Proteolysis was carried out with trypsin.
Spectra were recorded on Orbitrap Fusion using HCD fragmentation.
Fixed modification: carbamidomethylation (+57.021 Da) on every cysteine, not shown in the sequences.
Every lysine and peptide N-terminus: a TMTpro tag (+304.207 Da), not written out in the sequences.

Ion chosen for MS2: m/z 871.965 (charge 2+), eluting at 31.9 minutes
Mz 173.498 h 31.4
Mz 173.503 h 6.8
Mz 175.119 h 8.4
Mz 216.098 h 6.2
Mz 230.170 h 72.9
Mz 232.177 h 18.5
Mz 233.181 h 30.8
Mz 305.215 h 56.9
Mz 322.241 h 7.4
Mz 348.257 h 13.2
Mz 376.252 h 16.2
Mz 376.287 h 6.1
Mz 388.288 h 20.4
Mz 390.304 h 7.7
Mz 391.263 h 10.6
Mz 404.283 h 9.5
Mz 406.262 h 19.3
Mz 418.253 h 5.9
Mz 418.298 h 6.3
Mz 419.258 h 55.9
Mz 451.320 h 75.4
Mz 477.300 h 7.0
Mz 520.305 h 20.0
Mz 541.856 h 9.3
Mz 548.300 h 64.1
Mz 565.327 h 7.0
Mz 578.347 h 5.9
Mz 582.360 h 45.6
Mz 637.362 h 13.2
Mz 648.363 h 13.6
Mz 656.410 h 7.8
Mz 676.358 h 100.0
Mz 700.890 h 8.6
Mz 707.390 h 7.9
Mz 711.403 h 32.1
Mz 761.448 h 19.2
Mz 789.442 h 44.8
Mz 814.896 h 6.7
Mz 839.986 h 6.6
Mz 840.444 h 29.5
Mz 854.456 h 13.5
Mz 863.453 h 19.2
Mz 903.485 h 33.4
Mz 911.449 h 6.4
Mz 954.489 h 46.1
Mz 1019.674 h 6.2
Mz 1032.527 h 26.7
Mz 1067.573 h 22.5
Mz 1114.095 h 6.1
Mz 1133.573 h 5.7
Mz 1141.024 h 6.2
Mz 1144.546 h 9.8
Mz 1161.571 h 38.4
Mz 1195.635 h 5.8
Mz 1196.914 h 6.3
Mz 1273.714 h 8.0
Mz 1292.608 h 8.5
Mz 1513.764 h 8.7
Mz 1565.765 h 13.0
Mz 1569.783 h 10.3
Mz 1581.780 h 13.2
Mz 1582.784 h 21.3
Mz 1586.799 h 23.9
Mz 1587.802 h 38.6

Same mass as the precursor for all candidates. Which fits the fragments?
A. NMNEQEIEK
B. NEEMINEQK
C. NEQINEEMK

Candidate C, NEQINEEMK. Matched b and y ions by option: 3 for A, 5 for B and 15 for C.

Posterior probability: 99%
Annotation: 451.32 (y1) | 582.36 (y2) | 711.40 (y3) | 840.44 (y4) | 954.49 (y5) | 1067.57 (y6) | 1195.64 (y7) | 419.26 (b1) | 548.30 (b2) | 676.36 (b3) | 789.44 (b4) | 903.49 (b5) | 1032.53 (b6) | 1161.57 (b7) | 1292.61 (b8) | 1144.55 (b7-NH3) | 391.26 (a1) | 520.31 (a2) | 648.36 (a3) | 761.45 (a4) | 1133.57 (a7) | 863.45 (parent-NH3²⁺) | 305.22 (tag ion)